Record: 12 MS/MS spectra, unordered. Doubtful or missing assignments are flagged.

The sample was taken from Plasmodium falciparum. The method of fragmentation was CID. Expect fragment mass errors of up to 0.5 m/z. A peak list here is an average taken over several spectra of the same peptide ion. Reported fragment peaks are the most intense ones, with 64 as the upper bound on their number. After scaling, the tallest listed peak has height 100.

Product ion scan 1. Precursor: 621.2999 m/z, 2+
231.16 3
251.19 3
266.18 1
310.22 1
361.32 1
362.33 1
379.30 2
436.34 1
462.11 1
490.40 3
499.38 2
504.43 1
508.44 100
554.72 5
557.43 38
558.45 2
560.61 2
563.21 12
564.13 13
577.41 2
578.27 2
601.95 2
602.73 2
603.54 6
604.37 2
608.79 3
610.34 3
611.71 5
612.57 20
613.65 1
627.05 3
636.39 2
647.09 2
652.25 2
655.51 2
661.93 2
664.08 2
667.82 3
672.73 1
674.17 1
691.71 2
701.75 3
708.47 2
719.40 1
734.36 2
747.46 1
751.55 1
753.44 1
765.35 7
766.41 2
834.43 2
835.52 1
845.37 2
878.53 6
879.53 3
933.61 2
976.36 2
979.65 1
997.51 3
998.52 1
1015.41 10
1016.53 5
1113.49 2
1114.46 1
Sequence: KHIESLGS[Phospho]YK
Probability: 90%
Alternatives: KHIES[Phospho]LGSYK (prob. 5%)
These differ only in where the modification sits.
Monoisotopic mass: 1240.5853 Da
Residues whose order the peaks leave open: H2-E4, S5-K10
Annotated peaks for the leading candidate: y(9) = 1113.49 | y(9)++ = 557.43 | b(4) = 508.44 | y(6)-H3PO4 = 636.39 | y(8)-H3PO4 = 878.53 | y(9)-H3PO4 = 1015.41 | b(4)-H2O = 490.40 | b(9)-H3PO4 = 997.51 | b(9)-H3PO4++ = 499.38 | p-H2O++ = 612.57 | y(8)-H3PO4 13C = 879.53 | b(9)-H3PO4 13C = 998.52 | y(9)-H3PO4 13C = 1016.53 | y(9) 13C = 1114.46

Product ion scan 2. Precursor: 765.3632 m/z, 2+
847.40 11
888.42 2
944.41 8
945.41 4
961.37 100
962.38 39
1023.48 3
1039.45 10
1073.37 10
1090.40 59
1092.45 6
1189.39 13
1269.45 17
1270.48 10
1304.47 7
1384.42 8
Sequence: LINVEGGNNQDDNK
Probability: 90%
Alternatives: none close
Monoisotopic mass: 1528.7118 Da
Protein: Probable inorganic pyrophosphatase (MAL3P6.3, O77392)
Residues whose order the peaks leave open: L1-N3, N8-Q10, N13-K14
Annotated peaks: y(7) = 847.40 | y(9) +GG = 961.37 | y(10) +E = 1090.40 | y(11) +V = 1189.39 | b(10) = 1039.45 | b(12) +DD = 1269.45 | y(9)-NH3 = 944.41 | y(10)-NH3 = 1073.37 | y(9)-NH3 13C = 945.41 | y(9) 13C = 962.38 | b(12) 13C = 1270.48

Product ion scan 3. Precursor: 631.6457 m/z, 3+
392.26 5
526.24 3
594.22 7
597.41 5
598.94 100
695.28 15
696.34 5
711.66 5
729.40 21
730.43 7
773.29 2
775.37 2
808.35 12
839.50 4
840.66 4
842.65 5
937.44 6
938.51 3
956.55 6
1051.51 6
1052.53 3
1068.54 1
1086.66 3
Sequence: RGSS[Phospho]NLIENLLSHSGTK
Probability: 45%
Alternatives: RGS[Phospho]SNLIENLLSHSGTK (prob. 45%)
These differ only in where the modification sits.
Annotated peaks for the leading candidate: y(4) = 392.26 | y(7) +LSH = 729.40 | y(8) +L = 842.65 | y(9) +N = 956.55 | b(6) = 695.28 | b(7) +I = 808.35 | b(8) +E = 937.44 | b(9) +N = 1051.51 | b(9)++ = 526.24 | y(10)-NH3 = 1068.54 | b(6)-H3PO4 = 597.41 | b(8)-H3PO4 = 839.50 | p-H3PO4+++ = 598.94 | b(6) 13C = 696.34 | y(7) 13C = 730.43 | b(9) 13C = 1052.53

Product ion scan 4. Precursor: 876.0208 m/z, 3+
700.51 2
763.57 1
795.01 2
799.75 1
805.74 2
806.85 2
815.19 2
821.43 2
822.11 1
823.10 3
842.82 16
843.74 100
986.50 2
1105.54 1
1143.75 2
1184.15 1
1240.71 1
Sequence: NKYNHNKDDS[Phospho]DNDDYFNKGDK
Probability: 90%
Alternatives: none close
Monoisotopic mass: 2625.0405 Da
Residues whose order the peaks leave open: N1-D13, D14-K21
Annotated peaks: y(8) = 986.50 | y(19)-H3PO4++ = 1143.75 | b(20)-H3PO4+++ = 795.01 | p-H3PO4+++ = 843.74

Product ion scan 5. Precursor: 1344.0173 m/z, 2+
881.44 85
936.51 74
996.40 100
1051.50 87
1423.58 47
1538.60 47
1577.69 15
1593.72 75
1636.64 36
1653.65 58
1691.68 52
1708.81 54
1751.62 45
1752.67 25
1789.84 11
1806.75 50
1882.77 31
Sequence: KNDNYMDDNMS[Phospho]IDDNDNYSVPK
Probability: 90%
Alternatives: none close
Monoisotopic mass: 2686.0200 Da
Residues whose order the peaks leave open: K1-D7, M10-D13, N15-K22
Annotated peaks: y(8) = 936.51 | y(9) +D = 1051.50 | y(13) = 1577.69 | y(14) +N = 1691.68 | y(15) +D = 1806.75 | b(7) = 881.44 | b(8) +D = 996.40 | b(13) = 1636.64 | b(14) +D = 1751.62 | y(14)-H3PO4 = 1593.72 | y(15)-H3PO4 = 1708.81 | y(15)-NH3 = 1789.84 | b(12)-H3PO4 = 1423.58 | b(13)-H3PO4 = 1538.60 | b(14)-H3PO4 = 1653.65 | b(16)-H3PO4 = 1882.77 | b(14) 13C = 1752.67

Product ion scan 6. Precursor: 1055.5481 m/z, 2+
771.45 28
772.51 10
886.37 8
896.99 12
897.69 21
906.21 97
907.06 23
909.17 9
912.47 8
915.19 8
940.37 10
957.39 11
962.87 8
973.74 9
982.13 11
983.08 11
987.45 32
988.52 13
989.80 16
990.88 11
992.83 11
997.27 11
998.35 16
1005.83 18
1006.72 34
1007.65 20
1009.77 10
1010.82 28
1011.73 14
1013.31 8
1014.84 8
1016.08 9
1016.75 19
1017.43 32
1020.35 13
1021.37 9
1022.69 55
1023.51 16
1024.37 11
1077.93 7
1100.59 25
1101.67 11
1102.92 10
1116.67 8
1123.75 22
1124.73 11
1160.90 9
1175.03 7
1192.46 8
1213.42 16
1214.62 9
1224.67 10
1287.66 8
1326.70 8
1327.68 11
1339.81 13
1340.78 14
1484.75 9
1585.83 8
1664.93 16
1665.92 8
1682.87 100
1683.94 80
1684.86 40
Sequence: WLKPTGTLLITDYC[Carbamidomethyl]ATEK
Probability: 99%
Alternatives: none close
Monoisotopic mass: 2109.0816 Da
Protein: Phosphoethanolamine N-methyltransferase (PMT, Q8IDQ9)
Residues whose order the peaks leave open: G6-T7, Y13-K18
Annotated peaks: y(6) = 771.45 | y(7) +D = 886.37 | y(8) +T = 987.45 | y(9) +I = 1100.59 | y(11) +LL = 1326.70 | y(13) +GT = 1484.75 | y(14) +T = 1585.83 | y(15) +P = 1682.87 | y(16)++ +K = 906.21 | y(17)++ +L = 962.87 | b(8) = 897.69 | b(9) +L = 1010.82 | b(10) +I = 1123.75 | b(11) +T = 1224.67 | b(12) +D = 1339.81 | y(15)-H2O = 1664.93 | y(6) 13C = 772.51 | y(8) 13C = 988.52 | b(9) 13C = 1011.73 | y(9) 13C = 1101.67 | b(10) 13C = 1124.73 | y(15) 13C = 1683.94

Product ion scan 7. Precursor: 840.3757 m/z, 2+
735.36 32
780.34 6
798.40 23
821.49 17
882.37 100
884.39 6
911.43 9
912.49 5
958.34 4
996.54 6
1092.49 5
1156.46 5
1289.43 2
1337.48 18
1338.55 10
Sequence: DNINNNIFNNDNMK
Probability: 60%
Alternatives: none close
Annotated peaks: y(6) = 735.36 | y(7) +F = 882.37 | y(11) = 1337.48 | b(7) = 798.40 | y(9)-NH3 = 1092.49 | b(7)-H2O = 780.34 | b(10)-NH3 = 1156.46 | y(11) 13C = 1338.55

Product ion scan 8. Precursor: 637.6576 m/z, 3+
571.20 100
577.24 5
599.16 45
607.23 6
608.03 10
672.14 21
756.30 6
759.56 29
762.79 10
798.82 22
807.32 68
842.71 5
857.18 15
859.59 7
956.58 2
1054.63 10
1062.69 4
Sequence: SLS[Phospho]NSKENIVKNEIQK
Probability: 55%
Alternatives: SLSNS[Phospho]KENIVKNEIQK (prob. 20%); S[Phospho]LSNSKENIVKNEIQK (prob. 15%)
These differ only in where the modification sits.
Annotated peaks for the leading candidate: y(6) = 759.56 | y(10)++ = 608.03 | y(11)++ +K = 672.14 | y(14)+++ +S[Phospho]NS = 571.20 | b(10)++ = 577.24 | b(13)++ +KNE = 762.79 | y(14)-H3PO4++ = 807.32 | b(10)-H3PO4 = 1054.63 | b(6)-H3PO4 or y(10)-H2O++ = 599.16

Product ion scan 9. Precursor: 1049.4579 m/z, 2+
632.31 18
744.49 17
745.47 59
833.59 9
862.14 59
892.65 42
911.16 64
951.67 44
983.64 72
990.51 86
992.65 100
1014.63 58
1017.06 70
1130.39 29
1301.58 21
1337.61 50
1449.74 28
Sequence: NYSLGNLSTGTTSQGSTS[Phospho]SR
Probability: 10%
Alternatives: NYSLGNLSTGTTSQGSTSS[Phospho]R (prob. 10%); NYSLGNLSTGTTSQGS[Phospho]TSSR (prob. 10%); NYSLGNLSTGTTS[Phospho]QGSTSSR (prob. 10%)
These differ only in where the modification sits.
Annotated peaks for the leading candidate: y(9) = 990.51 | y(14) = 1449.74 | y(18)++ = 911.16 | y(19)++ +Y = 992.65 | y(11)-H2O = 1130.39 | y(18)-H3PO4++ = 862.14 | b(6)-NH3 = 632.31 | b(7)-H2O = 744.49 | b(7)-NH3 = 745.47

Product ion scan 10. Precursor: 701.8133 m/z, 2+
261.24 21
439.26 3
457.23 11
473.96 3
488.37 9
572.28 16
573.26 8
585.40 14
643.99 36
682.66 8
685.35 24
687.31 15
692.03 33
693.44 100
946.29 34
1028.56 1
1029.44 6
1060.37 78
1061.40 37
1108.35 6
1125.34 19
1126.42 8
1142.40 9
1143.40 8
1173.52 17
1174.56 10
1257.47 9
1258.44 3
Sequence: NDINDDNNNLNK
Probability: 99%
Alternatives: none close
Monoisotopic mass: 1401.6120 Da
Residues whose order the peaks leave open: N1-D2, N11-K12
Annotated peaks: y(2) +NK = 261.24 | y(4) +NL = 488.37 | y(8) = 946.29 | y(8)++ = 473.96 | y(9) +N = 1060.37 | y(10) +I = 1173.52 | b(4) = 457.23 | b(5) +D = 572.28 | b(6) +D = 687.31 | b(9) +NNN = 1029.44 | b(10) +L = 1142.40 | y(5)-NH3 = 585.40 | b(4)-H2O = 439.26 | b(10)-NH3 = 1125.34 | b(5) 13C = 573.26 | y(9) 13C = 1061.40 | b(10)-NH3 13C = 1126.42 | b(10) 13C = 1143.40 | y(10) 13C = 1174.56

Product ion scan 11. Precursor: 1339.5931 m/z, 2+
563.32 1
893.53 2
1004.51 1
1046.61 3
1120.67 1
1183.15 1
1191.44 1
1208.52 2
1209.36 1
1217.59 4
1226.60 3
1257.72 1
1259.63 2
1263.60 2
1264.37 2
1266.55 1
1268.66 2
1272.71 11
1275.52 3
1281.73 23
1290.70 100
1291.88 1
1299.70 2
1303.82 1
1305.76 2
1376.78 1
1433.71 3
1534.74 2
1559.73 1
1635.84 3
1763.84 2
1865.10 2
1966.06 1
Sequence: GASTTAGS[Phospho]TTGATTGANAVQSKDETADK
Probability: 30%
Alternatives: GASTT[Phospho]AGSTTGATTGANAVQSKDETADK (prob. 25%); GAST[Phospho]TAGSTTGATTGANAVQSKDETADK (prob. 25%); GAS[Phospho]TTAGSTTGATTGANAVQSKDETADK (prob. 15%)
These differ only in where the modification sits.
Annotated peaks for the leading candidate: y(5) = 563.32 | y(8) +SKD = 893.53 | y(10) +VQ = 1120.67 | y(12) +NA = 1305.76 | y(13) +A = 1376.78 | y(14) +G = 1433.71 | y(15) +T = 1534.74 | y(16) +T = 1635.84 | y(18) +GA = 1763.84 | y(26)-H3PO4++ = 1226.60 | b(13)-H3PO4 = 1046.61 | b(19)-H3PO4 = 1559.73 | p-H3PO4++ = 1290.70

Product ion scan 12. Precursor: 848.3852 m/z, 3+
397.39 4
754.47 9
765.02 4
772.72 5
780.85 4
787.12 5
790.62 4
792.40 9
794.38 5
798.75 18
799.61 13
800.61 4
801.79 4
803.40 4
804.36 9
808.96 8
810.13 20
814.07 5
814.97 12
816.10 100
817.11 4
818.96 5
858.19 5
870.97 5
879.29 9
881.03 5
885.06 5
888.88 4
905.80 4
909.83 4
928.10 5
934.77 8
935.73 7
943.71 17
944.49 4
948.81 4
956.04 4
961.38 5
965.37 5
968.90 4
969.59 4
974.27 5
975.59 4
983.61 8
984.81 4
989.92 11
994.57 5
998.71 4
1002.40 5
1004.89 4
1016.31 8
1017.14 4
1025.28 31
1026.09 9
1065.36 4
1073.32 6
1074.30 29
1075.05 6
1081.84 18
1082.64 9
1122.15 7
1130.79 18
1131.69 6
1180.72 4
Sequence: SPVLYENNNIENVS[Phospho]DDDKNKR
Probability: 90%
Alternatives: none close
Monoisotopic mass: 2542.1337 Da
Residues whose order the peaks leave open: S1-V3, Y5-E6, N8-R21
Annotated peaks: y(14)++ = 870.97 | y(15)++ +N = 928.10 | y(17)++ +YE = 1074.30 | y(18)++ +L = 1130.79 | b(4) = 397.39 | b(7) +YEN = 803.40 | y(13)-H3PO4++ = 765.02 | y(15)-H3PO4++ = 879.29 | y(16)-H3PO4++ = 943.71 | y(16)-H2O++ = 983.61 | y(17)-H3PO4++ = 1025.28 | y(18)-H3PO4++ = 1081.84 | y(19)-H3PO4+++ or y(18)+++ = 754.47 | p-H3PO4+++ = 816.10